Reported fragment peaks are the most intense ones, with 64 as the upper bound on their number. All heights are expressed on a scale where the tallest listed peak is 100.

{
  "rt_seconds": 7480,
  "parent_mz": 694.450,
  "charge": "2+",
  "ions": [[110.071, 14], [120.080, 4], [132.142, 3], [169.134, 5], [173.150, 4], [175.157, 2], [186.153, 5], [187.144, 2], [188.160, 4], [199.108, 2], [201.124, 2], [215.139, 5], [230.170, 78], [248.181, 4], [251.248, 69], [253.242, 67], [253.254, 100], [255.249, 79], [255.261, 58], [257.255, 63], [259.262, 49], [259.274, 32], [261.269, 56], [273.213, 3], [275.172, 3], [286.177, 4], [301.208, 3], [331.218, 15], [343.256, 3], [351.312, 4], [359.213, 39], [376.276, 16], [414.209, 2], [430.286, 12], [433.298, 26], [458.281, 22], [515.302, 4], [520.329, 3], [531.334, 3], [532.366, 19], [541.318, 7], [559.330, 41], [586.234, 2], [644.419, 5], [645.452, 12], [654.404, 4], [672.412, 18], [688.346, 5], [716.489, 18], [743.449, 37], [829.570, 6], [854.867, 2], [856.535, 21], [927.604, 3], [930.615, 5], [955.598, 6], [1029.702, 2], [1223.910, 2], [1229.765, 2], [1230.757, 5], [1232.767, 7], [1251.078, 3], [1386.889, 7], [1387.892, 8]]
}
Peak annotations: 376.276 is y1 +K[TMT6plex] | 433.298 is y2 +G | 532.366 is y3 +V | 645.452 is y4 +L | 716.489 is y5 +A | 829.570 is y6 +I | 930.615 is y7 +T | 359.213 is b1 +[TMT6plex]-E | 458.281 is b2 +V | 559.330 is b3 +T | 672.412 is b4 +I | 743.449 is b5 +A | 856.535 is b6 +L | 955.598 is b7 +V | 541.318 is b3-18 | 654.404 is b4-18 | 331.218 is a1 | 430.286 is a2 | 531.334 is a3 | 644.419 is a4 | 927.604 is a7 | 1387.892 is prec | 286.177 is internal TIA | 230.170 is tag ion
Proposed sequence: [TMT6plex]-EVTIALVGK[TMT6plex]
Posterior probability: 99%
Modifications: a TMT 6/10/11-plex tag on the N-terminus and a TMT 6/10/11-plex tag on K9
Formula: C58[13C]8H116N12[15N]2O17
Calculated monoisotopic mass: 1386.8852 Da
Explained intensity: 38%

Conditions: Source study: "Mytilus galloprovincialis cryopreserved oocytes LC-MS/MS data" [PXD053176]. The sample derives from Mytilus galloprovincialis. The sample: material: oocytes; multiplexed conditions: seawater control, DMSO 1.5 M, ethylene glycol 1.5 M, each cryoprotectant with flash freezing or monitored slow freezing; fraction: 6. Enzyme: trypsin. Acquisition was done on LTQ Orbitrap Elite.